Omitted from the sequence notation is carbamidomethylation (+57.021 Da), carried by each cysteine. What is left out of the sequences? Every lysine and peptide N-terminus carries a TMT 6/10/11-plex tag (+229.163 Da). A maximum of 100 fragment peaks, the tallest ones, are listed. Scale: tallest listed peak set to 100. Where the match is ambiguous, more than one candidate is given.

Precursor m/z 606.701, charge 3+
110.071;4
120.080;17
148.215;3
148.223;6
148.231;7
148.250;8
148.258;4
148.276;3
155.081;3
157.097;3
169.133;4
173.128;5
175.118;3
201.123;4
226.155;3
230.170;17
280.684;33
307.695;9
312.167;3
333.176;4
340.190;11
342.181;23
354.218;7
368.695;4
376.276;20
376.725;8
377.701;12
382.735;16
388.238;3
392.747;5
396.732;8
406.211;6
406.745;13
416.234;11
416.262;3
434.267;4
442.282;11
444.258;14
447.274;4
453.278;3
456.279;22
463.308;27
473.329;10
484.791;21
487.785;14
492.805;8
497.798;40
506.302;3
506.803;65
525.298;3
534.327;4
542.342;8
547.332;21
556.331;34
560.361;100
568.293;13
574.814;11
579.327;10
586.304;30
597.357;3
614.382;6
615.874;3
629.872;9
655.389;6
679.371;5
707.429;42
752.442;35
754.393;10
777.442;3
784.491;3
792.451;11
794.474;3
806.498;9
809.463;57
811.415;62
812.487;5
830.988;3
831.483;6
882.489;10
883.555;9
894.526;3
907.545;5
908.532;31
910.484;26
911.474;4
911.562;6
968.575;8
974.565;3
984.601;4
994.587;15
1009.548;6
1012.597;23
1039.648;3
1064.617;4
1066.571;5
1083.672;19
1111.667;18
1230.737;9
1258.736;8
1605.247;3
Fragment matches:
560.36 → y3
506.80 → b7++
707.43 → y4
497.80 → b7-H2O++
556.33 → b8++
280.68 → y3++
463.31 → y2
1012.60 → b7
456.28 → b6++
547.33 → b8-H2O++
376.28 → y1
1083.67 → a8
1111.67 → b8
230.17 → tag ion
120.08 → immonium F
994.59 → b7-H2O
406.75 → b5++
806.50 → y5
629.87 → b9++
307.70 → b3++
1230.74 → a9
1258.74 → b9
354.22 → y4++
614.38 → b3
173.13 → TV-CO internal
812.49 → b5
907.55 → y6
984.60 → a7
201.12 → TV internal
447.27 → b6-H2O++
794.47 → b5-H2O
784.49 → a5
894.53 → b6-NH3
597.36 → b3-NH3
Hits:
#1 RVEPTVTVFPSK | 0.99
Molecular formula: C78[13C]8H142N18[15N]2O22
Monoisotopic mass: 1817.0817 Da

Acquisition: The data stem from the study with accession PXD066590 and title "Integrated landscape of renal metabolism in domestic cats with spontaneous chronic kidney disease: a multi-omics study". Sample origin: Felis catus. Experimental condition: material: kidney medulla. Proteins were digested with trypsin. What were the spectra measured on? Orbitrap Fusion Lumos.